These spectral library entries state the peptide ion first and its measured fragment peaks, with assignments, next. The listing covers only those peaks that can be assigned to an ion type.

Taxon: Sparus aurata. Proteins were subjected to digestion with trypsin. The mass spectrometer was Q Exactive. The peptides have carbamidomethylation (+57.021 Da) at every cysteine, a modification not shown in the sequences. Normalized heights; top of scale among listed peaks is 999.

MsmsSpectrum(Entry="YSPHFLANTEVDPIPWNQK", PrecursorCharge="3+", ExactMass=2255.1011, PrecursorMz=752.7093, mzs=[159.091, 183.148, 185.091, 201.122, 211.143, 213.086, 216.097, 223.107, 229.117, 231.096, 235.118, 251.101, 256.143, 258.143, 284.138, 326.170, 336.675, 389.212, 398.181, 507.244, 526.238, 571.765, 575.290, 632.279, 655.316, 672.343, 745.362, 785.428, 816.399, 882.480, 930.442, 997.507, 1013.470, 1031.493, 1096.570, 1160.527, 1374.625], intensities=[54, 218, 61, 223, 77, 88, 48, 64, 122, 64, 72, 44, 40, 58, 66, 39, 109, 134, 87, 76, 75, 50, 75, 81, 75, 999, 80, 38, 124, 289, 104, 147, 118, 43, 38, 121, 78], ann=["immonium W", "internal-PI-CO", "internal-SP", "internal-EV-CO", "internal-PI", "internal-DP", "internal-NT", "a2", "internal-EV", "internal-TE", "internal-PH", "b2", "internal-PW-CO", "y2-NH3", "internal-PW", "internal-DPI", "y5(2+)", "y3", "internal-PWN", "b9-H2O(2+)", "internal-PWNQ", "b10-H2O(2+)", "y4", "b5", "y5-NH3", "y5", "b6", "y6", "b7", "y7", "b8", "y8", "b9-H2O", "b9", "y9", "b10", "b12"])
How sure: 99%

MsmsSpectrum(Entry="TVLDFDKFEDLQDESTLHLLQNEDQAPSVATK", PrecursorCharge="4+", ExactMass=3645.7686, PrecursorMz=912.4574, mzs=[258.143, 284.159, 314.205, 319.195, 355.196, 602.347, 673.383, 784.415, 801.441, 825.922, 916.467, 943.457, 1045.511, 1098.538, 1149.558, 1154.055, 1159.550, 1210.558, 1287.611, 1400.689], intensities=[183, 108, 128, 276, 174, 999, 399, 122, 149, 160, 394, 124, 125, 253, 139, 129, 146, 378, 190, 198], ann=["internal-SVA", "internal-PSV", "b3", "y3", "internal-APSV", "y6", "y7", "y8-NH3", "y8", "y15(2+)", "y9", "y25(3+)", "y10", "y20(2+)", "y30(3+)", "y21-NH3(2+)", "y11", "b10", "y12", "y13"])
How sure: 90%